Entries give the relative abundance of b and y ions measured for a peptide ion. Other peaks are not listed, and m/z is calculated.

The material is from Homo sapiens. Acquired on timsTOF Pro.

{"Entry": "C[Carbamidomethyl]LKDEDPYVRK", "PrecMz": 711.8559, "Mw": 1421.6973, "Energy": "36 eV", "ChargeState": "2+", "peaks": [[274.122, 0.20, "b2+"], [402.217, 0.27, "b3+"], [517.244, 0.22, "b4+"], [565.346, 0.26, "y4+"], [646.286, 0.07, "b5+"], [662.398, 1.00, "y5+"], [761.313, 0.47, "b6+"], [777.425, 0.27, "y6+"], [906.468, 0.31, "y7+"], [1021.495, 0.21, "y8+"], [1149.590, 0.11, "y9+"]]}

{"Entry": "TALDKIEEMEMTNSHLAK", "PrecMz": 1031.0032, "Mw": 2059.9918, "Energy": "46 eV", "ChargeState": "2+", "peaks": [[331.234, 0.42, "y3+"], [401.203, 0.32, "b4+"], [468.293, 0.23, "y4+"], [529.298, 0.31, "b5+"], [555.325, 0.18, "y5+"], [642.382, 0.34, "b6+"], [669.368, 0.23, "y6+"], [770.416, 0.10, "y7+"], [771.425, 0.38, "b7+"], [900.467, 0.10, "b8+"], [901.456, 0.20, "y8+"], [1030.499, 0.35, "y9+"], [1031.508, 1.00, "b9+"], [1161.539, 0.10, "y10+"], [1290.582, 0.12, "y11+"], [1291.591, 0.05, "b11+"], [1419.624, 0.05, "y12+"]]}

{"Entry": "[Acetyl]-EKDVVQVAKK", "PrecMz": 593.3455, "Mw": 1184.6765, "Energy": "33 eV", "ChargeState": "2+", "peaks": [[275.208, 0.15, "y2+"], [300.155, 0.07, "b2+"], [415.182, 0.62, "b3+"], [445.313, 0.21, "y4+"], [514.251, 0.39, "b4+"], [672.440, 0.71, "y6+"], [741.378, 0.15, "b6+"], [771.509, 1.00, "y7+"]]}

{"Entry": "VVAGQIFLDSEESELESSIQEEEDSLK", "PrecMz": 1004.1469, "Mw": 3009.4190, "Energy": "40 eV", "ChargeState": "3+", "peaks": [[260.197, 0.22, "y2+"], [270.181, 0.90, "b3+"], [327.203, 0.23, "b4+"], [347.229, 0.75, "y3+"], [455.261, 0.75, "b5+"], [462.256, 0.10, "y4+"], [489.225, 0.67, "y8++"], [545.767, 1.00, "y9++"], [568.345, 0.42, "b6+"], [589.283, 0.46, "y10++"], [591.298, 0.23, "y5+"], [632.799, 0.20, "y11++"], [697.320, 0.35, "y12++"], [715.414, 0.45, "b7+"], [720.341, 0.36, "y6+"], [753.862, 0.35, "y13++"], [828.498, 0.29, "b8+"], [849.384, 0.48, "y7+"], [861.899, 0.21, "y15++"], [943.525, 0.20, "b9+"], [977.442, 0.68, "y8+"], [1034.458, 0.35, "y18++"], [1090.526, 0.24, "y9+"], [1159.599, 0.14, "b11+"], [1177.558, 0.12, "y10+"], [1264.590, 0.22, "y11+"], [1288.642, 0.20, "b12+"], [1371.130, 0.10, "y24++"], [1393.633, 0.26, "y12+"], [1617.801, 0.12, "b15+"]]}

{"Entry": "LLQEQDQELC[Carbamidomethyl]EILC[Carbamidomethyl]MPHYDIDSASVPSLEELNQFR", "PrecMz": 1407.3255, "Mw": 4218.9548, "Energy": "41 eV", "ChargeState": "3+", "peaks": [[484.277, 0.15, "b4+"], [727.362, 0.40, "b6+"], [984.463, 0.35, "b8+"], [1048.542, 0.15, "y8+"], [1097.547, 0.46, "b9+"], [1232.627, 0.65, "y10+"], [1401.625, 0.89, "b23++"], [1417.678, 0.37, "y24++"], [1494.675, 1.00, "b25++"], [1618.757, 0.71, "y27++"]]}

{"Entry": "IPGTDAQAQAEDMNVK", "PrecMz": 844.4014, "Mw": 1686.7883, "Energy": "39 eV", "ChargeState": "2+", "peaks": [[268.166, 0.42, "b3+"], [360.224, 0.24, "y3+"], [484.240, 1.00, "b5+"], [491.265, 0.41, "y4+"], [555.277, 0.66, "b6+"], [606.292, 0.35, "y5+"], [683.336, 0.53, "b7+"], [735.334, 0.10, "y6+"], [754.373, 0.18, "b8+"], [806.371, 0.08, "y7+"], [882.432, 0.21, "b9+"], [934.430, 0.30, "y8+"], [953.469, 0.08, "b10+"], [1005.467, 0.22, "y9+"], [1082.511, 0.30, "b11+"], [1133.526, 0.11, "y10+"], [1197.538, 0.08, "b12+"], [1204.563, 0.10, "y11+"], [1319.590, 0.08, "y12+"], [1442.622, 0.09, "b14+"], [1477.659, 0.08, "y14+"], [1574.712, 0.09, "y15+"]]}

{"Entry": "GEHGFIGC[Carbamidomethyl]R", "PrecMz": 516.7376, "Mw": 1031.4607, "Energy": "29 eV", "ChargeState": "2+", "peaks": [[324.130, 0.14, "b3+"], [335.150, 0.12, "y2+"], [381.152, 0.47, "b4+"], [392.171, 0.15, "y3+"], [505.255, 0.17, "y4+"], [528.220, 0.14, "b5+"], [641.304, 0.11, "b6+"], [652.324, 0.24, "y5+"], [698.326, 0.11, "b7+"], [709.345, 1.00, "y6+"], [846.404, 0.30, "y7+"]]}

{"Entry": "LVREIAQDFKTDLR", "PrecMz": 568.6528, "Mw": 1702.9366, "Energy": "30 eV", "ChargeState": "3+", "peaks": [[213.160, 0.15, "b2+"], [288.203, 1.00, "y2+"], [316.690, 0.18, "y5++"], [369.261, 0.21, "b3+"], [390.224, 0.59, "y6++"], [403.230, 0.31, "y3+"], [405.745, 0.17, "b7++"], [447.738, 0.12, "y7++"], [463.259, 0.28, "b8++"], [498.303, 0.26, "b4+"], [504.278, 0.35, "y4+"], [600.840, 0.15, "b10++"], [603.828, 0.13, "y10++"], [611.388, 0.23, "b5+"], [632.373, 0.43, "y5+"], [651.364, 0.10, "b11++"], [682.425, 0.21, "b6+"], [708.878, 0.14, "b12++"], [746.399, 0.10, "y12++"], [765.420, 0.06, "b13++"], [779.441, 0.06, "y6+"], [810.483, 0.07, "b7+"], [894.468, 0.03, "y7+"], [925.510, 0.19, "b8+"], [1022.527, 0.03, "y8+"], [1072.579, 0.06, "b9+"]]}

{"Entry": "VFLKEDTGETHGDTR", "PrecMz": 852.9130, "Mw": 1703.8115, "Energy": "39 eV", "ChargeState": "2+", "peaks": [[276.167, 0.75, "y2+"], [448.215, 0.20, "y4+"], [488.323, 0.73, "b4+"], [585.274, 0.56, "y5+"], [617.366, 0.78, "b5+"], [686.322, 0.66, "y6+"], [732.393, 0.92, "b6+"], [833.440, 0.19, "b7+"], [872.386, 0.42, "y8+"], [973.433, 0.17, "y9+"], [1088.460, 0.44, "y10+"], [1257.611, 0.20, "b11+"], [1345.598, 1.00, "y12+"]]}

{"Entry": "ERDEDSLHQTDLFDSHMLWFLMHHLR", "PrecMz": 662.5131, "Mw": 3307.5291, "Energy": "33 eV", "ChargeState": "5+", "peaks": [[281.664, 0.29, "y4++"], [286.151, 0.05, "b2+"], [288.203, 0.21, "y2+"], [347.184, 0.42, "y5++"], [401.178, 0.39, "b3+"], [403.726, 0.36, "y6++"], [423.185, 0.10, "b7++"], [425.262, 1.00, "y3+"], [477.261, 0.22, "y7++"], [491.715, 0.44, "b8++"], [530.221, 0.05, "b4+"], [555.744, 0.44, "b9++"], [562.321, 0.66, "y4+"], [570.300, 0.30, "y8++"], [606.268, 0.53, "b10++"], [626.842, 0.50, "y9++"], [645.247, 0.23, "b5+"], [663.781, 0.90, "b11++"], [692.362, 0.54, "y10++"], [693.361, 0.40, "y5+"], [720.323, 0.05, "b12++"], [732.279, 0.40, "b6+"], [760.892, 0.17, "y11++"], [793.858, 0.11, "b13++"], [804.408, 0.10, "y12++"], [806.445, 0.25, "y6+"], [845.364, 0.26, "b7+"], [851.371, 0.40, "b14++"], [861.921, 0.26, "y13++"], [894.887, 0.23, "b15++"], [935.456, 0.22, "y14++"], [953.514, 0.27, "y7+"], [963.417, 0.40, "b16++"], [982.422, 0.39, "b8+"], [991.998, 0.05, "y15++"], [1028.937, 0.24, "b17++"], [1049.511, 0.10, "y16++"], [1085.479, 0.20, "b18++"], [1139.593, 0.28, "y8+"]]}

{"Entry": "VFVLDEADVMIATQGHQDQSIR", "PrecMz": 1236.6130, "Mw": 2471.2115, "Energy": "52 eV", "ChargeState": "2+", "peaks": [[247.144, 0.66, "b2+"], [346.213, 0.58, "b3+"], [375.235, 0.65, "y3+"], [459.297, 0.61, "b4+"], [503.294, 0.84, "y4+"], [574.324, 0.82, "b5+"], [618.321, 0.45, "y5+"], [703.366, 0.39, "b6+"], [746.379, 0.71, "y6+"], [774.403, 1.00, "b7+"], [883.438, 0.42, "y7+"], [889.430, 0.42, "b8+"], [940.460, 0.45, "y8+"], [988.499, 0.74, "b9+"], [1068.518, 0.37, "y9+"], [1119.539, 0.71, "b10+"], [1169.566, 0.92, "y10+"], [1240.603, 0.39, "y11+"], [1303.660, 0.89, "b12+"], [1353.687, 0.16, "y12+"], [1484.727, 0.34, "y13+"]]}

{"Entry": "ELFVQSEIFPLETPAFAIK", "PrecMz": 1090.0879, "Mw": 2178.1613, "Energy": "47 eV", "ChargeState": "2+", "peaks": [[243.134, 0.25, "b2+"], [260.197, 0.17, "y2+"], [390.202, 1.00, "b3+"], [478.302, 0.11, "y4+"], [489.271, 0.67, "b4+"], [617.329, 0.38, "b5+"], [646.392, 0.30, "y6+"], [704.361, 0.33, "b6+"], [747.440, 0.25, "y7+"], [833.404, 0.26, "b7+"], [876.483, 0.05, "y8+"], [946.488, 0.24, "b8+"], [989.567, 0.05, "y9+"], [1086.619, 0.50, "y10+"], [1093.556, 0.13, "b9+"], [1233.688, 0.23, "y11+"], [1346.772, 0.28, "y12+"], [1432.736, 0.11, "b12+"], [1475.814, 0.10, "y13+"], [1533.784, 0.05, "b13+"], [1690.905, 0.10, "y15+"]]}